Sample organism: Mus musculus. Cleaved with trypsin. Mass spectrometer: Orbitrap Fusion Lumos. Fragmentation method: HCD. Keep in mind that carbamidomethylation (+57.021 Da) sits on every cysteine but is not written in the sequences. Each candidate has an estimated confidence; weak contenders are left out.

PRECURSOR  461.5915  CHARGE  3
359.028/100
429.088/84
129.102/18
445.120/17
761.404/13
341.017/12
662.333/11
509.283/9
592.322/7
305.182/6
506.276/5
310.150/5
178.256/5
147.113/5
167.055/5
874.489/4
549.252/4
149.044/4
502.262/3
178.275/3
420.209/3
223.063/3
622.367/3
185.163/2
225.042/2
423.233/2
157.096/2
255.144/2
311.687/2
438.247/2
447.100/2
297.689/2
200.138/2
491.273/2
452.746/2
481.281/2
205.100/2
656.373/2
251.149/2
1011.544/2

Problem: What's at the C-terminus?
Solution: The residue is lysine (K).

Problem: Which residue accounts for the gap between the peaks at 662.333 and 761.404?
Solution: The two peaks differ by 99.071; this matches valine (V), residue mass 99.068.

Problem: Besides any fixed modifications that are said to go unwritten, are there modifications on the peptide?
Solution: No.

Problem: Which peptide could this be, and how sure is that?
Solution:
  AKTAHIVLEDGTK | 99%

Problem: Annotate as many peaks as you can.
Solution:
y1 147.113
y3 305.182
y4 420.209
y5 549.252
y6 662.333
y7 761.404
y8 874.489
y9 1011.544
y9++ 506.276
y11++ 592.322
y12++ 656.373
b2 200.138
b5 509.283
b5++ 255.144
b6 622.367
b6++ 311.687
y1-H2O 129.102
b5-H2O 491.273
int(TAH) 310.150
int(TAHI) 423.233
int(KTAH) 438.247

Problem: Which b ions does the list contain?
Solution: b2, b5 and b6.